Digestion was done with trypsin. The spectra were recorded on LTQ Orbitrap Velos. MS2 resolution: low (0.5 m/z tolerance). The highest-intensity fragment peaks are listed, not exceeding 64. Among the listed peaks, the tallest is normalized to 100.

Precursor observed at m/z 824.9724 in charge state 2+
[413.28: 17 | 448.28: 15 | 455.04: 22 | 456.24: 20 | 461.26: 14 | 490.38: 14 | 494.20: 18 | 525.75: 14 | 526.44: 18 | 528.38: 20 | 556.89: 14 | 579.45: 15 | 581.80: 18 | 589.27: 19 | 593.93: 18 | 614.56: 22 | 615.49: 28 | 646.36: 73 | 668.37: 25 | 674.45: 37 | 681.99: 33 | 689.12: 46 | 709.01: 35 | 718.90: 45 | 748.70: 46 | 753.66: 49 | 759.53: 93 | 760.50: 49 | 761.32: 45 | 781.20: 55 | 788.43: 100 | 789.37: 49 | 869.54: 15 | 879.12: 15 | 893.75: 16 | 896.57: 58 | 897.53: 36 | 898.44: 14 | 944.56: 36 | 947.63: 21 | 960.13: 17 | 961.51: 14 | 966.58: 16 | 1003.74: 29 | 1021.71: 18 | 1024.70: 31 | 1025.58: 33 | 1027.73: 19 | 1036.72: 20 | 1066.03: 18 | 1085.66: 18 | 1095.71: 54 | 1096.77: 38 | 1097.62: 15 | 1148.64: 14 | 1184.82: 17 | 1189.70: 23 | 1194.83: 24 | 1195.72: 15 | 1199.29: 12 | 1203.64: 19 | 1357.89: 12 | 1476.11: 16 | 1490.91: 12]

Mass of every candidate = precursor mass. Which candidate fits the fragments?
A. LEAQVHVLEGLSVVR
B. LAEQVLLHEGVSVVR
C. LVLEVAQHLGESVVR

The peptide is LVLEVAQHLGESVVR (C). Matches (b and y ions) = 3 for A, 2 for B and 13 for C.

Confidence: 99%
Ions assigned:
m/z 646.36: y6+
m/z 759.53: y7+
m/z 896.57: y8+
m/z 1024.70: y9+
m/z 1095.71: y10+
m/z 1194.83: y11+
m/z 718.90: y13++
m/z 753.66: b7+
m/z 1003.74: b9+
m/z 1189.70: b11+
m/z 1357.89: b13-H2O+
m/z 526.44: a5+
m/z 760.50: y7+ M+1
m/z 897.53: y8+ M+1
m/z 1096.77: y10+ M+1
m/z 1195.72: y11+ M+1